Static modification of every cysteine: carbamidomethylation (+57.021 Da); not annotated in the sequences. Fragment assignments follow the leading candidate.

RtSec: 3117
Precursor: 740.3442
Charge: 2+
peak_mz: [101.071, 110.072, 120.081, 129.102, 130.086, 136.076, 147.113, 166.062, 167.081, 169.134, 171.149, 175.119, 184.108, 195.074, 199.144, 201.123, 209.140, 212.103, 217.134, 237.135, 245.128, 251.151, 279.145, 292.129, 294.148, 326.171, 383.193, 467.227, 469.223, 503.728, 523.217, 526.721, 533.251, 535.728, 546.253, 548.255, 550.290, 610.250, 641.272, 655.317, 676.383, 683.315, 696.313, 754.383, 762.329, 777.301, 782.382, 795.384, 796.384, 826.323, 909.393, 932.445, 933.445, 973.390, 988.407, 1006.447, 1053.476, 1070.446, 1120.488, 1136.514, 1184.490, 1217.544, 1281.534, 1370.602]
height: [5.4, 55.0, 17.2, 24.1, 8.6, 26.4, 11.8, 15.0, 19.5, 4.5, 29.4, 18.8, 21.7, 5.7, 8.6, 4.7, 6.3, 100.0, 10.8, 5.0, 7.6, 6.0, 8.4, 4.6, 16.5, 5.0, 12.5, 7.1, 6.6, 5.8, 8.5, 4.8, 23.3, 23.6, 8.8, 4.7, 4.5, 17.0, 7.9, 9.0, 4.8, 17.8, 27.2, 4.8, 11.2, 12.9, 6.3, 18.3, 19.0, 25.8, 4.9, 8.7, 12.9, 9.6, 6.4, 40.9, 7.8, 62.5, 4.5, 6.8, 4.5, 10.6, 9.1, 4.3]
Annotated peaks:
- 147.113: y1 +K
- 294.148: y2 +M(+15.99)
- 523.217: y5 +GGD
- 610.250: y6 +S
- 826.323: y8 +SE
- 973.390: y9 +F
- 1070.446: y10 +P
- 535.728: y10++
- 1184.490: y11 +N
- 1281.534: y12 +P
- 641.272: y12++
- 199.144: b2 +VV
- 129.102: y1-H2O
- 130.086: y1-NH3
- 546.253: y6-CH4SO
- 762.329: y8-CH4SO
- 909.393: y9-CH4SO
- 1006.447: y10-CH4SO
- 503.728: y10-CH4SO++
- 526.721: y10-H2O++
- 1120.488: y11-CH4SO
- 1217.544: y12-CH4SO
- 171.149: a2
- 120.081: immonium F
Rank 1: VVPNPFSESGGDM(+15.99)K
Confidence: secure
Lower-ranked matches: none
PTMs: oxidation on M13
Chemical formula: C63H98N16O23S
Precursor mass error: +1.8 ppm
Explained intensity: 40%
Cleavages seen: 9 of 13
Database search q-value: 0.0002
From protein: DNA ligase 3 (LIG3, P49916)
Organism: Homo sapiens

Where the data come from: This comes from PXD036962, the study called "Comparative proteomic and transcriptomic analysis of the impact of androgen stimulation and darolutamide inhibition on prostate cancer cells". Material from Homo sapiens was analysed. Protease for the digest: trypsin. Fragment spectra were generated by HCD and measured on Q Exactive Plus.